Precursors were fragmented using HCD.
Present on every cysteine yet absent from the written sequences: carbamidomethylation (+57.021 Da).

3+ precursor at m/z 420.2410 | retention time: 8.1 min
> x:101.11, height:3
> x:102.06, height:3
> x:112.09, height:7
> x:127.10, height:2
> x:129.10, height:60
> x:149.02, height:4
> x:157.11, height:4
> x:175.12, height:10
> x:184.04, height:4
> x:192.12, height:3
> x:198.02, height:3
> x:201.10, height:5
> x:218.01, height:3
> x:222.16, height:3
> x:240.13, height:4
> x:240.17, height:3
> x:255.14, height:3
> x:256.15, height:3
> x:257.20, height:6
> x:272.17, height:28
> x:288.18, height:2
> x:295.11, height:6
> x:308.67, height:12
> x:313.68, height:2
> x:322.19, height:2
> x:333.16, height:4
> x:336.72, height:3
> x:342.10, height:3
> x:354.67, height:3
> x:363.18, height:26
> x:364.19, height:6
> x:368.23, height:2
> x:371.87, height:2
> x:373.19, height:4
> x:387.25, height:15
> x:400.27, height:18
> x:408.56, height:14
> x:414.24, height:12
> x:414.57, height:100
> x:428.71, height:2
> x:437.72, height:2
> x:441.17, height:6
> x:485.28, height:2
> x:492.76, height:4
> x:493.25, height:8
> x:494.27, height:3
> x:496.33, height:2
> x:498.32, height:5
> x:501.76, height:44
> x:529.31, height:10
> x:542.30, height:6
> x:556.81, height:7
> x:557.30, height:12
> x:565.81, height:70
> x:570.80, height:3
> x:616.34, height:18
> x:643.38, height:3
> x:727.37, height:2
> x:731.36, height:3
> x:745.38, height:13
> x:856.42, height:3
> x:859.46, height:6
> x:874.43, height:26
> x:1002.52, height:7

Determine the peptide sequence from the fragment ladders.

In neutral form, the 3+ precursor at m/z 420.2410 has a mass of 1257.701 Da.

For the y series, read from the C-terminus and start from water plus a proton (19.018):
y1 175.12: +156.10 = R
y2 272.17: +97.05 = P
y3 400.27: +128.10 = K
y4 529.31: +129.04 = E
y5 616.34: +87.03 = S
y6 745.38: +129.04 = E
y7 874.43: +129.05 = E
y8 1002.52: +128.09 = K
Delta mass, final y ion to intact peptide (MH+): 256.19 = a mass that would fit K + K

The b-ion series, read from the N-terminus, with a start of 1.007 (one proton):
b2 257.20: +256.19 = a mass that would fit K + K
b(n) 643.38: +386.18 = unidentified residues
b(n) 859.46: +216.08 = perhaps D + T, or E + S (order unknown)
From: last b ion; to: whole peptide (MH+ - H2O); difference: 381.24 = unidentified residues

Sequence with mass gaps: {256.19}KEESEKPR.

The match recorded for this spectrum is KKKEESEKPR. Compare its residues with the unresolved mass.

The gap of 256.19 is KK, calculated 256.190.
Whole peptide: calculated 1257.704 Da, measured 1257.701.

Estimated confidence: 99%
Peak labels: a1 (101.11) | E immonium (102.06) | R-17 immonium (112.09) | b2^2 (129.10) | y1-18 (157.11) | y1 (175.12) | y3-17^2 (192.12) | b2-17 (240.17) | y2-17 (255.14) | y4-18^2 (256.15) | b2 (257.20) | y2 (272.17) | y5^2 (308.67) | b5-17^2 (313.68) | b5^2 (322.19) | y6-18^2 (364.19) | y6^2 (373.19) | y3 (400.27) | precursor-18^3 (414.24) | precursor-17^3 (414.57) | y7-18^2 (428.71) | y7^2 (437.72) | y8-18^2 (492.76) | y8-17^2 (493.25) | b4-18 (496.33) | y8^2 (501.76) | y4 (529.31) | y9-18^2 (556.81) | y9-17^2 (557.30) | y9^2 (565.81) | y5 (616.34) | b5 (643.38) | y6-18 (727.37) | y6 (745.38) | y7-18 (856.42) | b7 (859.46) | y7 (874.43) | y8 (1002.52)